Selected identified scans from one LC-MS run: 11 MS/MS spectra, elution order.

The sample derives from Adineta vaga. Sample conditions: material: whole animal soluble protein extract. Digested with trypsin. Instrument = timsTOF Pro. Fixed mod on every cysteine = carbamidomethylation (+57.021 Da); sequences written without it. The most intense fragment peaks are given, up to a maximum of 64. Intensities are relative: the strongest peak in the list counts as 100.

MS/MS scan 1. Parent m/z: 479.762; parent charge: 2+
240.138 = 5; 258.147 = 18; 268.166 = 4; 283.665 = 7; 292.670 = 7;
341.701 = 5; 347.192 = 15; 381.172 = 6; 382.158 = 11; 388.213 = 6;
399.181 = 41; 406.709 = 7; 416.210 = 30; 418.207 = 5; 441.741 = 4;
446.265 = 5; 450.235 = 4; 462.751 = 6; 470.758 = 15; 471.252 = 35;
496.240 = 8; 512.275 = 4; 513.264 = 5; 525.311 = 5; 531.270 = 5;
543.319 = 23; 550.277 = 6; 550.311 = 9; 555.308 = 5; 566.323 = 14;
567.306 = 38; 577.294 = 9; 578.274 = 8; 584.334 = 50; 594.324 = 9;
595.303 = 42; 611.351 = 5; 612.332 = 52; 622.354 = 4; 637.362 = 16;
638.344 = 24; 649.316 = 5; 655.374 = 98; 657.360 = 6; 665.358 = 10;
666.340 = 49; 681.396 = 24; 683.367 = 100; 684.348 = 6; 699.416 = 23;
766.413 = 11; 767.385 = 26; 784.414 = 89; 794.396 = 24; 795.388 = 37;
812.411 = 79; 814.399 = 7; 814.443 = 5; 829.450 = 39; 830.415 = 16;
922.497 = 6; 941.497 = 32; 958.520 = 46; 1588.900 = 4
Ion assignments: 347.192 is y3 +AEK | 446.265 is y4 +V | 543.319 is y5 +P | 699.416 is y6 +R | 416.210 is b3 +QMR | 513.264 is b4 +P | 612.332 is b5 +V | 683.367 is b6 +A | 812.411 is b7 +E | 406.709 is b7++ | 258.147 is y2-H2O | 525.311 is y5-H2O | 341.701 is y6-NH3++ | 399.181 is b3-NH3 | 496.240 is b4-NH3 | 594.324 is b5-H2O | 595.303 is b5-NH3 | 665.358 is b6-H2O | 666.340 is b6-NH3 | 794.396 is b7-H2O | 795.388 is b7-NH3 | 388.213 is a3 | 584.334 is a5 | 655.374 is a6 | 784.414 is a7 | 470.758 is p-H2O++ | 471.252 is p-NH3++ | 958.520 is p | 268.166 is int PVA
Proposed peptide: QMRPVAEK
Match probability: 95%
Other candidates: none
Monoisotopic mass: 957.5066 Da
Cleavages seen: 6 of 7

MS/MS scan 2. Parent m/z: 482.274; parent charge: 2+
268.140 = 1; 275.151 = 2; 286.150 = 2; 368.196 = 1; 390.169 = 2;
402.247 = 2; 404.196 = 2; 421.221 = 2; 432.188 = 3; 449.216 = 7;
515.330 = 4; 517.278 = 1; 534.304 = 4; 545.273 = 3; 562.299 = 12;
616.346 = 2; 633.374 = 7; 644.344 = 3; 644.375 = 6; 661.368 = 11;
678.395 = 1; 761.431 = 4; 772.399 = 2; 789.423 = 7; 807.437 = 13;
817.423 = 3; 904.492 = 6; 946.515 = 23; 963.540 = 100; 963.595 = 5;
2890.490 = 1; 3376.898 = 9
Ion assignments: 402.247 is y3 +LNR | 515.330 is y4 +I | 678.395 is y5 +Y | 807.437 is y6 +E | 286.150 is b2 +RE | 449.216 is b3 +Y | 562.299 is b4 +I | 789.423 is b6 +LN | 661.368 is y5-NH3 | 268.140 is b2-H2O | 432.188 is b3-NH3 | 545.273 is b4-NH3 | 772.399 is b6-NH3 | 421.221 is a3 | 534.304 is a4 | 761.431 is a6 | 963.540 is p
Proposed peptide: REYILNR
Match probability: 90%
Other candidates: none
Monoisotopic mass: 962.5298 Da
Cleavages seen: 5 of 6

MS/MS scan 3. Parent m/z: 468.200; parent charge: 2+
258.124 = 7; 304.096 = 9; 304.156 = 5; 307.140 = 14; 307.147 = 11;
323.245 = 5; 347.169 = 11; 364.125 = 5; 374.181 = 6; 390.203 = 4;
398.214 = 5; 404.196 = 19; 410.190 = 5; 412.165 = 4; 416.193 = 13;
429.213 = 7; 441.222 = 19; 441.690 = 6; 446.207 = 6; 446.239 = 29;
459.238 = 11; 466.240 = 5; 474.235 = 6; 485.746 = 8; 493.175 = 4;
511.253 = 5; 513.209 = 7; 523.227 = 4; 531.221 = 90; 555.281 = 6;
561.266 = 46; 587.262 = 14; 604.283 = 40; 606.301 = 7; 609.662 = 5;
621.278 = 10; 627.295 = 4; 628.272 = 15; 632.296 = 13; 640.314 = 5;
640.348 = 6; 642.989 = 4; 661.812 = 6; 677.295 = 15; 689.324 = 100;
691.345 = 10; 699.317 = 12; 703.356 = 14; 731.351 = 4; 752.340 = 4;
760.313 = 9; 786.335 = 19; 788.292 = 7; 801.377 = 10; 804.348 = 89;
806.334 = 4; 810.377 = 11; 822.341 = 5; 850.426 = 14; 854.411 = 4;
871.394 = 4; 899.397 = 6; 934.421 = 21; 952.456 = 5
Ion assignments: 347.169 is y3 +DGR | 446.239 is y4 +V | 561.266 is y5 +D | 632.296 is y6 +A | 689.324 is y7 +G | 804.348 is y8 +D | 304.096 is b3 +MDG | 429.213 is y4-NH3 | 786.335 is y8-H2O
Proposed peptide: MDGADVDGR
Match probability: 98%
Other candidates: none
Monoisotopic mass: 934.3814 Da
Cleavages seen: 6 of 8

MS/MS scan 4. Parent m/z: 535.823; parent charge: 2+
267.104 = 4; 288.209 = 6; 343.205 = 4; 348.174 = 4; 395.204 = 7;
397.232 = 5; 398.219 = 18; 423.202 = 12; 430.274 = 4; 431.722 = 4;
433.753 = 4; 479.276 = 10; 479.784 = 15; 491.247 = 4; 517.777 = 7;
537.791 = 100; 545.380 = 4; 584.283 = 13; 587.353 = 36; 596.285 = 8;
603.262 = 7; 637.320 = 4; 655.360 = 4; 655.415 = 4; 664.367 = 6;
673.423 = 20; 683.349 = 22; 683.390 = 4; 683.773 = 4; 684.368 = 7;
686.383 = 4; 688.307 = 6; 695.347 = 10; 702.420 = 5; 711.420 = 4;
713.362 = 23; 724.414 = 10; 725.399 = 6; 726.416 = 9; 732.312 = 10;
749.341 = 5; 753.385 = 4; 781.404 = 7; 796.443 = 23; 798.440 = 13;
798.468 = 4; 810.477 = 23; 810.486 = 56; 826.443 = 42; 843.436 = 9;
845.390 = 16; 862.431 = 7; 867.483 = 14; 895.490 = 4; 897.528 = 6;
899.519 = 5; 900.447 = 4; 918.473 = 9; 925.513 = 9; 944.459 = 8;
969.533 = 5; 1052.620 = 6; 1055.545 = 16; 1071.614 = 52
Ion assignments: 673.423 is y6 | 810.486 is y7 +H | 479.276 is y8++ +F | 398.219 is b3 +LFH | 584.283 is b5 +EG | 683.349 is b6 +V | 796.443 is b7 +L | 655.415 is y6-H2O | 397.232 is y7-NH3++ | 655.360 is a6 | 423.202 is int HEGV
Proposed peptide: LFHEGVLKK
Match probability: 90%
Other candidates: none
Monoisotopic mass: 1069.6284 Da
Cleavages seen: 6 of 8

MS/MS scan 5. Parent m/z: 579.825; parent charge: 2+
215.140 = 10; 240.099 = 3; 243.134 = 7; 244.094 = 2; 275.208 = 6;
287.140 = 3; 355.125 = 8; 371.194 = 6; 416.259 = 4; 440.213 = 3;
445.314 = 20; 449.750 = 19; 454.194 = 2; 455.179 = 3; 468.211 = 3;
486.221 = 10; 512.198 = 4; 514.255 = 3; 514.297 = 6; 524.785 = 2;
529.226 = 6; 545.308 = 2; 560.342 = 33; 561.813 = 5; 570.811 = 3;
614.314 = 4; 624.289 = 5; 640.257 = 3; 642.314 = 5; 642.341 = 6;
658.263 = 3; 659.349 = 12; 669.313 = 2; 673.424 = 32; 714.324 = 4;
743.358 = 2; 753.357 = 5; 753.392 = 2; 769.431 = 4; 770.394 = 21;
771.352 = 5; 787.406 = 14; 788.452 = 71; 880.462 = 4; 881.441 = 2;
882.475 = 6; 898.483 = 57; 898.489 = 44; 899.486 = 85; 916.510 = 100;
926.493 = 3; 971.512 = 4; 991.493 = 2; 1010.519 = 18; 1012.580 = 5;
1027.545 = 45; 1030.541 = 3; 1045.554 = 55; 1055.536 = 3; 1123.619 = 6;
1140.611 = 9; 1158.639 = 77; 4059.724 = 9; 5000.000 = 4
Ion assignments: 275.208 is y2 +KK | 445.314 is y4 +GL | 560.342 is y5 +D | 673.424 is y6 +I | 788.452 is y7 +D | 916.510 is y8 +Q | 1045.554 is y9 +E | 243.134 is b2 +LE | 371.194 is b3 +Q | 486.221 is b4 +D | 771.352 is b7 +IDG | 899.486 is y8-NH3 | 449.750 is y8-H2O++ | 1027.545 is y9-H2O | 468.211 is b4-H2O | 215.140 is a2 | 743.358 is a7 | 1158.639 is p | 244.094 is int QD
Proposed peptide: LEQDIDGLKK
Match probability: 99%
Other candidates: none
Monoisotopic mass: 1157.6292 Da
Cleavages seen: 8 of 9

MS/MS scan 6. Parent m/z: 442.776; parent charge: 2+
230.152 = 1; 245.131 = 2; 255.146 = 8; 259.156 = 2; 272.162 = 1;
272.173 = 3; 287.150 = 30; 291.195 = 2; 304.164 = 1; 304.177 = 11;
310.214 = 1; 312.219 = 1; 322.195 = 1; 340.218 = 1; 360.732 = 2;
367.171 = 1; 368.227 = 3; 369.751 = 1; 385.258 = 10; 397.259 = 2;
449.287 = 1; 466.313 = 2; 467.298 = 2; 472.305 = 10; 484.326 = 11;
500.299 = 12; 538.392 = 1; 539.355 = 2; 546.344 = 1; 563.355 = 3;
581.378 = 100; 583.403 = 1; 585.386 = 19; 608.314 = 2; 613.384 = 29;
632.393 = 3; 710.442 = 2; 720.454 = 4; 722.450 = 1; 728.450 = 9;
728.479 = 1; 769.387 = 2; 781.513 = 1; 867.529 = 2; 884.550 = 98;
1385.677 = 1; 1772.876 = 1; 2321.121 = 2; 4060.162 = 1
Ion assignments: 272.173 is y2 +PR | 385.258 is y3 +L | 484.326 is y4 +V | 581.378 is y5 +P | 291.195 is y5++ | 304.177 is b2 +FR | 500.299 is b4 +PV | 613.384 is b5 +L | 710.442 is b6 +P | 255.146 is y2-NH3 | 368.227 is y3-NH3 | 466.313 is y4-H2O | 467.298 is y4-NH3 | 720.454 is y6-NH3 | 360.732 is y6-NH3++ | 287.150 is b2-NH3 | 472.305 is a4 | 585.386 is a5 | 884.550 is p | 310.214 is int PVL
Proposed peptide: FRPVLPR
Match probability: 90%
Other candidates: none
Monoisotopic mass: 883.5392 Da
Cleavages seen: 5 of 6

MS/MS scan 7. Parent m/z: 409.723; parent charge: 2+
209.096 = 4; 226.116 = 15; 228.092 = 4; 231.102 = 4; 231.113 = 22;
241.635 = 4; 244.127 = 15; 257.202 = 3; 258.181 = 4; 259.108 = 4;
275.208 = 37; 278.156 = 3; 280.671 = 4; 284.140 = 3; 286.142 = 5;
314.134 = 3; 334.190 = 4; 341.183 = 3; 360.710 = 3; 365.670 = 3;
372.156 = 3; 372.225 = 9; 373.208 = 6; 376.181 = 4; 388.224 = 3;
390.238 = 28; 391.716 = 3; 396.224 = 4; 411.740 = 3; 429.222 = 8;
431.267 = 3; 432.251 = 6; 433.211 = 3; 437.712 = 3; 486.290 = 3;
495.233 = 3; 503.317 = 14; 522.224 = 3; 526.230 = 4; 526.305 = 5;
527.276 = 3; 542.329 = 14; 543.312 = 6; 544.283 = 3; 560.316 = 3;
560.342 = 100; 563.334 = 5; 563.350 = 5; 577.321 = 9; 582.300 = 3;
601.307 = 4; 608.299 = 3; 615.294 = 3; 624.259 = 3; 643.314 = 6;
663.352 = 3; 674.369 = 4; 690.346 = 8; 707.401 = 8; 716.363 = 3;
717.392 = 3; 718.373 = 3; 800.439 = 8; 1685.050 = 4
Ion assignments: 275.208 is y2 +KK | 390.238 is y3 +D | 503.317 is y4 +L | 560.342 is y5 +G | 280.671 is y5++ | 707.401 is y6 +F | 259.108 is b2 +[Gln->pyro-Glu]-QF | 429.222 is b4 +GL | 258.181 is y2-NH3 | 372.225 is y3-H2O | 373.208 is y3-NH3 | 486.290 is y4-NH3 | 542.329 is y5-H2O | 543.312 is y5-NH3 | 526.230 is b5-H2O | 231.113 is a2 | 244.127 is int DK | 286.142 is int GLD | 433.211 is int FGLD
Proposed peptide: [Gln->pyro-Glu]-QFGLDKK
Match probability: 90%
Other candidates: none
Monoisotopic mass: 817.4334 Da
Cleavages seen: 5 of 6

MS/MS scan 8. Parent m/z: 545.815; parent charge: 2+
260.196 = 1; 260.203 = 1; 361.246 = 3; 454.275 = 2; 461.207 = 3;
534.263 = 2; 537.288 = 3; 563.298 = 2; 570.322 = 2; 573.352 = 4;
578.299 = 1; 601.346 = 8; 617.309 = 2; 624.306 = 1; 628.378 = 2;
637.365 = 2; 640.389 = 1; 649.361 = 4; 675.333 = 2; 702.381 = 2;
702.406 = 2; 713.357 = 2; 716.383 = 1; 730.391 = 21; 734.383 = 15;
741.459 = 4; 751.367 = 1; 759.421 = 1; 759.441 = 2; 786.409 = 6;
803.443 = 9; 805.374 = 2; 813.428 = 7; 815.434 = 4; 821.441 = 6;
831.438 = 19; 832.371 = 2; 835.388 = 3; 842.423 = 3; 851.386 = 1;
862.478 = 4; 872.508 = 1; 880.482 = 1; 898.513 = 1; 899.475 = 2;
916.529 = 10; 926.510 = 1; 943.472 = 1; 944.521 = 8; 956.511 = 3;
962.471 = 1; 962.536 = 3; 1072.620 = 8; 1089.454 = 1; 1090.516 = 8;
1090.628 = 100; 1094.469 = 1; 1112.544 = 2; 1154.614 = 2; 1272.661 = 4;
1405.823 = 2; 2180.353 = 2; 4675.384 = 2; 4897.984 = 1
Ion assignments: 260.196 is y2 +LK | 361.246 is y3 +T | 637.365 is y5 +FE | 821.441 is y7 +PS | 454.275 is b4 | 601.346 is b5 +F | 730.391 is b6 +E | 831.438 is b7 +T | 944.521 is b8 +L | 803.443 is y7-H2O | 713.357 is b6-NH3 | 813.428 is b7-H2O | 926.510 is b8-H2O | 573.352 is a5 | 916.529 is a8 | 1090.628 is p | 461.207 is int PSFE | 675.333 is int PSFETL
Proposed peptide: RIPSFETLK
Match probability: 95%
Other candidates: none
Monoisotopic mass: 1089.6182 Da
Cleavages seen: 6 of 8

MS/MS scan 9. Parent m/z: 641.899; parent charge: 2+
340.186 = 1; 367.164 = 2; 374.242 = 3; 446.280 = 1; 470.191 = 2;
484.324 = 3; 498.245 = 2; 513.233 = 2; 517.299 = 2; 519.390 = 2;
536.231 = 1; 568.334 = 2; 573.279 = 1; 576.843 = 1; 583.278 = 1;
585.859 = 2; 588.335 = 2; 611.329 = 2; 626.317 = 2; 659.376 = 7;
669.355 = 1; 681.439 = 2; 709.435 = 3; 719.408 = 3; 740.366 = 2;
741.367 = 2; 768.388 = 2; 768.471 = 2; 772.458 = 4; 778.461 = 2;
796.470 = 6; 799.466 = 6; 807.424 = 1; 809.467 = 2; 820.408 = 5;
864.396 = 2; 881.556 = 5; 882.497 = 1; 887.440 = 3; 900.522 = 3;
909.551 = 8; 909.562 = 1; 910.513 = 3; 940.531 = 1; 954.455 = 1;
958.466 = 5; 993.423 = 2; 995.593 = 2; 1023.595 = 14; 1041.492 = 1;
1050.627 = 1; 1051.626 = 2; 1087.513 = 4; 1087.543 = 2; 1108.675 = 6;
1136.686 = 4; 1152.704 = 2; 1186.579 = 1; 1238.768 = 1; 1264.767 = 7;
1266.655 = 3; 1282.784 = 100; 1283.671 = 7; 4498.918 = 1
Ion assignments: 374.242 is y3 +NLK | 799.466 is y7 | 484.324 is b4 | 709.435 is b6 +PQ | 796.470 is b7 +S | 909.551 is b8 +I | 1023.595 is b9 +N | 1136.686 is b10 +L | 1051.626 is y9-NH3 | 576.843 is y10-NH3++ | 778.461 is b7-H2O | 446.280 is b8-H2O++ | 681.439 is a6 | 768.471 is a7 | 881.556 is a8 | 995.593 is a9 | 1282.784 is p
Proposed peptide: ITIRPQSINLK
Match probability: 90%
Other candidates: none
Monoisotopic mass: 1281.7769 Da
Cleavages seen: 6 of 10

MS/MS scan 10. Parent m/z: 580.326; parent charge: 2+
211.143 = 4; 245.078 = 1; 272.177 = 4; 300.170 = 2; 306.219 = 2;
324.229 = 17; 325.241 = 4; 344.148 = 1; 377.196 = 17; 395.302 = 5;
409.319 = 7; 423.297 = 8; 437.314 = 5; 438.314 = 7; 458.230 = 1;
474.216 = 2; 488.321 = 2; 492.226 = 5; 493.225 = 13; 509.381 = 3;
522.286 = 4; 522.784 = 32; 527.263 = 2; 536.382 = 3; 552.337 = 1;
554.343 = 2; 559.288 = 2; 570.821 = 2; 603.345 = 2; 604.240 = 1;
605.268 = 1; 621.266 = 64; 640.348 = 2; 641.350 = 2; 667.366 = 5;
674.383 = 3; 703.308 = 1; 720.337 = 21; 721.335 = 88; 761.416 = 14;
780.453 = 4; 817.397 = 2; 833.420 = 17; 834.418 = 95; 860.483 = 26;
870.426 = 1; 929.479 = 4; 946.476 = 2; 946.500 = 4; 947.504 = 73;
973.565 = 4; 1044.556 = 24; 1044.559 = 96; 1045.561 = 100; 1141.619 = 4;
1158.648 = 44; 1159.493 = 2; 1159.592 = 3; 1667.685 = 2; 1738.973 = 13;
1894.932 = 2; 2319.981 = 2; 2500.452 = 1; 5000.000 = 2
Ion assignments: 488.321 is y4 | 603.345 is y5 +D | 674.383 is y6 +A | 761.416 is y7 +S | 860.483 is y8 +V | 973.565 is y9 +L | 300.170 is b2 +WL | 272.177 is a2
Proposed peptide: WLVSADVLTR
Match probability: 90%
Other candidates: none
Monoisotopic mass: 1158.6397 Da
Cleavages seen: 6 of 9

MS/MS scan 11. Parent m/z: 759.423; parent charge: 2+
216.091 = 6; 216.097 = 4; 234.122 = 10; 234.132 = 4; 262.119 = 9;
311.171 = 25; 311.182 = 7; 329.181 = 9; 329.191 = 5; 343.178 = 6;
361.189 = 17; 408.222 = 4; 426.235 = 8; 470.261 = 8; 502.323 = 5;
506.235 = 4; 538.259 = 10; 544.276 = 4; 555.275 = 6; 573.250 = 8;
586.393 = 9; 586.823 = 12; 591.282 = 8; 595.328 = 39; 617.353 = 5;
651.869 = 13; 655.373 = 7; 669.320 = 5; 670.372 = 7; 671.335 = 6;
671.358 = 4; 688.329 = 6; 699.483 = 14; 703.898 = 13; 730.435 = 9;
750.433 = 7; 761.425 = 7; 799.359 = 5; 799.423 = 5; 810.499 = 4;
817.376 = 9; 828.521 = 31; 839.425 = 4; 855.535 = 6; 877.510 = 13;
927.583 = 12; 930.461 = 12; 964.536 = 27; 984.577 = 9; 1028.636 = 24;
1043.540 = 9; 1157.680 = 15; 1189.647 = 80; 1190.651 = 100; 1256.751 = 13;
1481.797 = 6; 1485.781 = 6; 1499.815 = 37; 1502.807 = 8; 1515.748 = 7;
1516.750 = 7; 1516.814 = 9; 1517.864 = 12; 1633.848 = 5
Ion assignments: 502.323 is y4 | 617.353 is y5 +D | 730.435 is y6 +I | 877.510 is y7 +F | 964.536 is y8 +S | 1189.647 is y10 +PQ | 595.328 is y10++ | 651.869 is y11++ +I | 216.097 is b2 +QS | 329.181 is b3 +I | 426.235 is b4 +P | 311.171 is b3-H2O | 408.222 is b4-H2O | 688.329 is int PQSFID | 1190.651 is y10 isotope
Proposed peptide: QSIPQSFIDELIK
Match probability: 90%
Other candidates: none
Monoisotopic mass: 1516.8137 Da
Cleavages seen: 8 of 12